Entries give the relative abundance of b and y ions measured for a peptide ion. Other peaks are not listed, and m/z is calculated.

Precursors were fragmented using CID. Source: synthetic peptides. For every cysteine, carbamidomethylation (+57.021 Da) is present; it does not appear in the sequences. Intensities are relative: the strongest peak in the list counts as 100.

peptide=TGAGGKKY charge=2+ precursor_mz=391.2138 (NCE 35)
159.076 72 b2
182.081 61 y1
230.114 29 b3
236.629 1 b6^2
276.661 8 y5^2
287.135 8 b4
300.677 10 b7^2
310.176 34 y2
312.179 89 y6^2
340.690 100 y7^2
344.156 4 b5
438.271 5 y3
472.251 19 b6
495.293 23 y4
552.314 94 y5
600.346 76 b7
623.351 64 y6
680.373 17 y7

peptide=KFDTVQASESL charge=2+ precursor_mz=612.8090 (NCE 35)
219.134 18 y2
348.177 5 y3
391.198 4 b3
435.209 15 y4
439.224 1 b8^2
492.245 5 b4
503.746 6 b9^2
506.246 26 y5
547.262 100 b10^2
591.314 49 b5
634.304 38 y6
719.372 40 b6
733.373 5 y7
790.409 47 b7
834.420 3 y8
877.441 19 b8
949.447 2 y9
1006.484 45 b9
1093.516 10 b10

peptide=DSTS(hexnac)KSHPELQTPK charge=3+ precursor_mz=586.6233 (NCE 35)
406.729 2 y7^2
518.775 23 y9^2
522.236 2 b8^2
778.402 100 y12^2

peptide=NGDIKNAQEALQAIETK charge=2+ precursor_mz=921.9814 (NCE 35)
377.203 28 y3
400.183 3 b4
421.212 1 b8^2
485.733 1 b9^2
490.287 32 y4
501.777 1 y9^2
521.252 1 b10^2
528.278 27 b5
561.324 49 y5
565.806 1 y10^2
577.794 2 b11^2
601.325 2 y11^2
642.321 11 b6
658.346 2 y12^2
677.341 4 b13^2
689.383 42 y6
713.358 21 b7
722.394 3 y13^2
733.884 2 b14^2
778.936 54 y14^2
798.405 7 b15^2
802.467 47 y7
836.449 87 y15^2
841.416 21 b8
848.929 6 b16^2
864.960 59 y16^2
873.504 55 y8
970.459 18 b9
1002.547 50 y9
1041.496 21 b10
1130.605 53 y10
1154.580 32 b11
1201.642 60 y11
1282.639 38 b12
1315.685 100 y12
1353.676 23 b13
1466.760 60 b14
1595.802 18 b15
1696.850 4 b16

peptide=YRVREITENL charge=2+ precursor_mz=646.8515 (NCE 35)
246.145 5 y2
320.172 9 b2
352.696 19 b5^2
375.187 1 y3
409.238 5 b6^2
419.240 3 b3
437.735 11 y7^2
459.761 11 b7^2
476.235 4 y4
487.269 1 y8^2
524.283 100 b8^2
565.320 7 y9^2
575.341 20 b4
589.319 9 y5
704.384 4 b5
817.468 3 b6
874.463 5 y7
973.531 22 y8

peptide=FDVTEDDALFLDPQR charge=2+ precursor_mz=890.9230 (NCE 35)
303.178 1 y2
362.171 2 b3
400.230 90 y3
444.751 2 y7^2
463.219 2 b4
515.257 71 y4
592.261 3 b5
628.341 42 y5
707.288 5 b6
710.341 3 y12^2
759.875 4 y13^2
775.410 100 y6
822.315 6 b7
893.352 1 b8
959.531 13 y8
1006.436 42 b9
1074.558 12 y9
1153.505 25 b10
1189.585 21 y10
1266.589 45 b11
1318.627 11 y11
1381.616 35 b12
1419.675 10 y12
1606.727 3 b14

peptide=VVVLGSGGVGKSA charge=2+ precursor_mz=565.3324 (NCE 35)
177.087 11 y2
199.144 15 b2
298.213 23 b3
305.182 5 y3
362.203 18 y4
411.297 17 b4
461.272 4 y5
466.264 21 y11^2
468.318 11 b5
477.293 27 b11^2
515.798 2 y12^2
518.293 6 y6
520.809 100 b12^2
555.350 7 b6
575.315 8 y7
612.372 5 b7
662.347 14 y8
669.393 5 b8
719.368 57 y9
768.461 24 b9
825.483 11 b10
832.452 27 y10
931.521 36 y11
953.578 58 b11
1040.610 2 b12

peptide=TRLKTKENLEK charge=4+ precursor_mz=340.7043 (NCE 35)
129.582 36 b2^2
147.113 36 y1
186.124 6 b3^2
195.123 6 y3^2
243.497 9 b6^3
250.171 18 b4^2
258.156 67 b2
276.155 42 y2
286.512 15 b7^3
287.827 12 y7^3
300.695 15 b5^2
316.666 9 y5^2
324.526 27 b8^3
330.526 9 y8^3
362.221 12 b9^3
364.742 21 b6^2
368.220 12 y9^3
371.240 24 b3
380.714 27 y6^2
389.239 36 y3
405.235 91 b10^3
420.254 82 y10^3
429.264 36 b7^2
431.237 100 y7^2
486.285 33 b8^2
495.285 6 y8^2
499.335 36 b4
503.282 9 y4
542.827 79 b9^2
551.827 6 y9^2
607.349 6 b10^2
632.325 15 y5

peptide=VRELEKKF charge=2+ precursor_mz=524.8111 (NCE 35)
294.181 11 y2
378.224 1 b6^2
385.219 2 b3
422.276 11 y3
442.272 100 b7^2
475.277 4 y7^2
498.303 6 b4
627.346 24 b5
664.403 1 y5
755.441 57 b6
793.445 1 y6

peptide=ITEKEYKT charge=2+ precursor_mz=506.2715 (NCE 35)
215.139 43 b2
248.160 9 y2
344.182 4 b3
382.695 9 b6^2
399.206 4 y6^2
411.224 48 y3
446.742 100 b7^2
449.729 39 y7^2
472.277 13 b4
601.319 43 b5
668.361 26 y5
764.383 48 b6
797.404 35 y6
892.477 30 b7
898.452 13 y7